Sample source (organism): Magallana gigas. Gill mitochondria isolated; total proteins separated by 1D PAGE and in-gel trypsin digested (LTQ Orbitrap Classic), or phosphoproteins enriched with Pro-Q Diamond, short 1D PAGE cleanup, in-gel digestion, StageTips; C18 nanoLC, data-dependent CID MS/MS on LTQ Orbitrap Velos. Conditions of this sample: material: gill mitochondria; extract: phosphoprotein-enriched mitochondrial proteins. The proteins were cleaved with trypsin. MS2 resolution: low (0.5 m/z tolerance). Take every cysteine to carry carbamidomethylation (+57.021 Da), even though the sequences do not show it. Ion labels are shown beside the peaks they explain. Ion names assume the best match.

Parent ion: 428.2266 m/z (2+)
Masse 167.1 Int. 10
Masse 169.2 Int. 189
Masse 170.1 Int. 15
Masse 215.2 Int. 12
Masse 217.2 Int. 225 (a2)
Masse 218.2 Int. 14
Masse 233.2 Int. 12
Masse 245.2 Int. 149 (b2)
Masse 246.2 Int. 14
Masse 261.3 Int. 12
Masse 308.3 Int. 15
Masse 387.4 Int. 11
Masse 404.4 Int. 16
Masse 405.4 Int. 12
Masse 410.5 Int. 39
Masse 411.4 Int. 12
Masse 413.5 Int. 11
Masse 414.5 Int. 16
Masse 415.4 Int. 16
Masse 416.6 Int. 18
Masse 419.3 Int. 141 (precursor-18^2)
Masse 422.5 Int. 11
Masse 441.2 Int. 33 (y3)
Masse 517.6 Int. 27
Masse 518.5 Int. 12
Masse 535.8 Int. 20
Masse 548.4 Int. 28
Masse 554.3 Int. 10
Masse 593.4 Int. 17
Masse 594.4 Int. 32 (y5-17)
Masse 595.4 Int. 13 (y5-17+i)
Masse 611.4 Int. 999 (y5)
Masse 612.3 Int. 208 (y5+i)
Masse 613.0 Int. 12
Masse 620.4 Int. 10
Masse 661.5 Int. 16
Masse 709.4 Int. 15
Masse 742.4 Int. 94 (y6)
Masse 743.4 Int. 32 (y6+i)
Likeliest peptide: LMGLYMK
Est. probability: 0.99
Formula: C39H66N8O9S2; Calculated monoisotopic mass: 854.4394 Da; Precursor mass error: -0.9 ppm; Backbone bonds with an ion: 3 of 6; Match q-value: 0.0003; Measured neutral mass: 854.439 Da